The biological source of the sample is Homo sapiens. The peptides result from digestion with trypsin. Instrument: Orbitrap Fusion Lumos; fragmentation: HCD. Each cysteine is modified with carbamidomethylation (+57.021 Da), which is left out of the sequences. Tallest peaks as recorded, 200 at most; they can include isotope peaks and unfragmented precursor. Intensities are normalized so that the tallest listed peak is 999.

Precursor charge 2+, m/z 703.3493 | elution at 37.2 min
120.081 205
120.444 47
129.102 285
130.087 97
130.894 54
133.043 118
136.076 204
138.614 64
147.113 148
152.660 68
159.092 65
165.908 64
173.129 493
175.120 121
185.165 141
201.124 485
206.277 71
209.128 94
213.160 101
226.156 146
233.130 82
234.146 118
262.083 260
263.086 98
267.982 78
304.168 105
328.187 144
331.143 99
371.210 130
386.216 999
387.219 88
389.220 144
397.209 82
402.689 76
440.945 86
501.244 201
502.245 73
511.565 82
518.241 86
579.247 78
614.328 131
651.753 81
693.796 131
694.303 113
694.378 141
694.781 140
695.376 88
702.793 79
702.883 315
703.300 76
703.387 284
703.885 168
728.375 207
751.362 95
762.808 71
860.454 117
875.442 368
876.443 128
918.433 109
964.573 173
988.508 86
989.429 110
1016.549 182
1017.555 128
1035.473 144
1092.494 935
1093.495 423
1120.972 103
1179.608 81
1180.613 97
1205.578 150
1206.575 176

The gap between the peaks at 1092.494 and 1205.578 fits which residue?
Subtraction gives 113.084, which matches the residue mass of leucine or isoleucine (L/I) (113.084).

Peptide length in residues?
Its length is 12 residues.

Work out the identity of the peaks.
* 175.12 = y1 +R
* 386.22 = y3 +PN
* 501.24 = y4 +D
* 614.33 = y5 +L
* 728.38 = y6 +N
* 875.44 = y7 +F
* 1035.47 = y8 +C
* 518.24 = y8^2+
* 1092.49 = y9 +G
* 1205.58 = y10 +I
* 201.12 = b2 +SL
* 173.13 = a2
* 331.14 = int. IGC
* 120.08 = immonium F
* 133.04 = immonium C(cam)
* 387.22 = y3 iso1
* 502.25 = y4 iso1
* 876.44 = y7 iso1
* 1093.50 = y9 iso1
* 1206.58 = y10 iso1

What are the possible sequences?
SLIGCFNLDPNR, probability 99%

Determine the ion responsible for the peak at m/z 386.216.
The peak at m/z 386.216 belongs to y3, i.e. the last 3 residues (PNR), charge 1+.

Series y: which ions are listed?
y1, y3, y4, y5, y6, y7, y8, y9 and y10.

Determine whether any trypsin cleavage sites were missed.
No site was missed.

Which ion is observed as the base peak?
The signal at m/z 386.216 corresponds to y3, namely the last 3 residues (PNR), charge 1+.